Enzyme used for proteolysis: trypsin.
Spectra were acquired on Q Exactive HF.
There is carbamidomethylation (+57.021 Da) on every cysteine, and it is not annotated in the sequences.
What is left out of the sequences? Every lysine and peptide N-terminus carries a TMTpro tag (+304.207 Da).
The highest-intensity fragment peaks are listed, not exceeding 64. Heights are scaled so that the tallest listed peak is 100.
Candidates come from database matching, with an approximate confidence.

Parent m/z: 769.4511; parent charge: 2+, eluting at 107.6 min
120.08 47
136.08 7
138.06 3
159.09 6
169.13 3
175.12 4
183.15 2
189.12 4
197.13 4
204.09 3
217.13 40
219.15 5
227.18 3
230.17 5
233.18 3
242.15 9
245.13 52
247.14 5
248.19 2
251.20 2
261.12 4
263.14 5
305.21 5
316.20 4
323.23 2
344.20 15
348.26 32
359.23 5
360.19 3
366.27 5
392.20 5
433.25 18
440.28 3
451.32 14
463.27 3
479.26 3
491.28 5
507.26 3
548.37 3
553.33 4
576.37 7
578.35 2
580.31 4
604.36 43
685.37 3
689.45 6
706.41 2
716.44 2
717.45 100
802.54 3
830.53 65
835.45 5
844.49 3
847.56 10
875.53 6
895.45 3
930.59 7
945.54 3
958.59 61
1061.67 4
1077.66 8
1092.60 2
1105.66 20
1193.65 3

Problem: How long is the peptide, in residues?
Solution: 11 residues in total.

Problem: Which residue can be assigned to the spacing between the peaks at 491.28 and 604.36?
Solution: The two peaks differ by 113.08; this matches leucine or isoleucine (L/I), residue mass 113.08.

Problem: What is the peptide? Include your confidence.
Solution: EGLLLQFPFVA
Confidence in the match: very high

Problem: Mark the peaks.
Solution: 120.08 (F immonium); 189.12 (y2+); 217.13 (internal-FP-CO); 219.15 (internal-FV-CO); 227.18 (internal-LL); 242.15 (internal-LQ); 245.13 (internal-FP); 247.14 (internal-FV); 305.21 (tag ion); 344.20 (internal-PFV); 392.20 (internal-FPF); 433.25 (y4+); 491.28 (b2+); 576.37 (a3+); 580.31 (y5+); 604.36 (b3+); 689.45 (a4+); 717.45 (b4+); 802.54 (a5+); 830.53 (b5+); 930.59 (a6+); 958.59 (b6+); 1077.66 (a7+); 1105.66 (b7+)

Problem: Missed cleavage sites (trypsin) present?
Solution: No missed cleavages.

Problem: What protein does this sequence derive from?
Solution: Amino acid transporter heavy chain SLC3A2 (Slc3a2, Q794F9), residues 517 to 527.

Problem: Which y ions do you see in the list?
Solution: y2, y4 and y5.